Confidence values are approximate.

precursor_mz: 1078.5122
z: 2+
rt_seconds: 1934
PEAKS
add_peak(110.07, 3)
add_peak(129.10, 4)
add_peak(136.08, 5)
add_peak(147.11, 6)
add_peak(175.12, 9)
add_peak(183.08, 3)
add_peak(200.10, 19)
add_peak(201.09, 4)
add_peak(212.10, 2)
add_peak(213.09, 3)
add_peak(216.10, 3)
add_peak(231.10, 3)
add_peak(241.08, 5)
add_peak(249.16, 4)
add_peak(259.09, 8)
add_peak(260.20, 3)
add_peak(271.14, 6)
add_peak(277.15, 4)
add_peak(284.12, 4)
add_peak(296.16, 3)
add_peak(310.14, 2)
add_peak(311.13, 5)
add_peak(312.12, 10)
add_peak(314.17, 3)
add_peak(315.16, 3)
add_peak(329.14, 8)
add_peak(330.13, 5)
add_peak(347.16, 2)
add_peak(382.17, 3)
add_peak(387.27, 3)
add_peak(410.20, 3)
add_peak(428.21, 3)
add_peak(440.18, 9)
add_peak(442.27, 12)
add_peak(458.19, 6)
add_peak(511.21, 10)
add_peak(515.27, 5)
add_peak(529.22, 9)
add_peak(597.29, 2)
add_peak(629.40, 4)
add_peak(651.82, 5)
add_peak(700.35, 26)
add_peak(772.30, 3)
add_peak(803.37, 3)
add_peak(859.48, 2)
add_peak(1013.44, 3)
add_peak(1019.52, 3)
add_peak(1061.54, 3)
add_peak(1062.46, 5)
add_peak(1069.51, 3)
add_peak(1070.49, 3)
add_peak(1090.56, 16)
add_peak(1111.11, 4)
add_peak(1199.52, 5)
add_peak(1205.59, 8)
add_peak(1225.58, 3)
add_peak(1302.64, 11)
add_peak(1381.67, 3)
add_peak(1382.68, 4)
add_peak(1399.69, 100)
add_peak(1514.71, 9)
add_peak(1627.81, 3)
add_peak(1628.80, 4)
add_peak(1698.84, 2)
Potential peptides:
1. EEAQALDPPDAC(+57.02)TELEVIR | firm, 99%
Modified residues: carbamidomethylation on C12
Calculated monoisotopic mass: 2155.0103 Da
Precursor mass error: -0.2 ppm
Bonds covered: 14 of 18
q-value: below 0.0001
Source protein: Pleckstrin homology domain-containing family M member 2 (PLEKHM2, Q8IWE5)
Protein positions: 296-314
Order taken from the database: T13-E14, L15-E16, V17-I18
Peak labels: 175.12 is y1 | 183.08 is internal EA-H2O | 200.10 is internal AQ | 201.09 is internal EA | 213.09 is internal DP | 231.10 is a2 | 241.08 is b2-H2O | 259.09 is b2 | 271.14 is internal AQA | 284.12 is internal PDA | 310.14 is internal DPP | 311.13 is internal EAQ-H2O | 312.12 is b3-H2O | 329.14 is internal EAQ | 330.13 is b3 | 387.27 is y3 | 428.21 is internal QALD | 440.18 is b4-H2O | 458.19 is b4 | 511.21 is b5-H2O | 529.22 is b5 | 629.40 is y5 | 651.82 is y11++ | 700.35 is y12++ | 859.48 is y7 | 1019.52 is y8 | 1069.51 is precursor-H2O++ | 1090.56 is y9 | 1205.59 is y10 | 1302.64 is y11 | 1381.67 is y12-H2O | 1382.68 is y12-NH3 | 1399.69 is y12 | 1514.71 is y13 | 1627.81 is y14 | 1628.80 is y14 iso1 | 1698.84 is y15

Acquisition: The analysed material came from Homo sapiens. Sample conditions: strain: U2OS; material: cells; genotype: TMEM55B wild type-GFP expression (adenovirus); treatment: sodium arsenite; dose: 300 µM; time: 2 h; extract: GFP pull-down, gel band, chymotrypsin digest. For these measurements the instrument was Orbitrap Fusion Lumos and fragmentation was done by HCD.